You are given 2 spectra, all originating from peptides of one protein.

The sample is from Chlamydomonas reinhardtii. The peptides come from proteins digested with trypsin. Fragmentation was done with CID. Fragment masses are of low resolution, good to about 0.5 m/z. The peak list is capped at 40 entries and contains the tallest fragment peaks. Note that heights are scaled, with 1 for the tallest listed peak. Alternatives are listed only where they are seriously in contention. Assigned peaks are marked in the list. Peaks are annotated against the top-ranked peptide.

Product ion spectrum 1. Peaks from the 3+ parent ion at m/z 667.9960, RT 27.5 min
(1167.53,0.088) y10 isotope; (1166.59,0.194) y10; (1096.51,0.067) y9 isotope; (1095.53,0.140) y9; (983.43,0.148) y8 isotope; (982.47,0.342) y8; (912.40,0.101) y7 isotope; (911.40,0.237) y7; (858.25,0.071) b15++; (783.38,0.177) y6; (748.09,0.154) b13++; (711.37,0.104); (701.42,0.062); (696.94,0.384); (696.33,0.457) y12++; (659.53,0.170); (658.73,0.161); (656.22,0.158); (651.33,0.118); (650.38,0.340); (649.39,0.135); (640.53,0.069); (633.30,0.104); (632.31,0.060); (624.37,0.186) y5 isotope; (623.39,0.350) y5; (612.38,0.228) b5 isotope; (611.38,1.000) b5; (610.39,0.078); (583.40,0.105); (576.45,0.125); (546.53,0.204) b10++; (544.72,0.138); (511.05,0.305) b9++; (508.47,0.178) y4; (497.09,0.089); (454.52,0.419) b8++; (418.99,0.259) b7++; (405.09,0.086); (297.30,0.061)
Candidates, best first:
- RVMSHPQALAQC(cam)DGYLR, 99%

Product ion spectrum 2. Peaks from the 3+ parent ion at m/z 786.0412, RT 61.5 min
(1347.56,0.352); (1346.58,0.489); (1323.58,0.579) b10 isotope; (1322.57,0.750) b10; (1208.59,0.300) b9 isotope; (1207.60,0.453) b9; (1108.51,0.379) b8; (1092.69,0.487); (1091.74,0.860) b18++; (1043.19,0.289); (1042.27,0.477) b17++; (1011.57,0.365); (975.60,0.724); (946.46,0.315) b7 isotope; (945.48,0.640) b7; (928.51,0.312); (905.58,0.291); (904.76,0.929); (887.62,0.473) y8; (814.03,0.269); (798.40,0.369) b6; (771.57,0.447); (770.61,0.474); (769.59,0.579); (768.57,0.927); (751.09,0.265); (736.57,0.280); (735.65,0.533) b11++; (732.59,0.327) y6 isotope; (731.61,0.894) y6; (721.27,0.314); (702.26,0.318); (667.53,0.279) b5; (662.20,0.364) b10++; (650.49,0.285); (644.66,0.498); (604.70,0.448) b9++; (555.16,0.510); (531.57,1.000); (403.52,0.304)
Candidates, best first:
- QNFNYMFYVDFVGSLQEVR, 99%

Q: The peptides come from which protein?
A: Uncharacterized protein (CHLRE_06g261800v5, A0A2K3DMS7).

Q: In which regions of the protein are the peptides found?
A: RVMSHPQALAQCDGYLR (163-179), QNFNYMFYVDFVGSLQEVR (311-329).

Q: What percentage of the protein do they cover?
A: 36 of 374 amino acid residues (10%).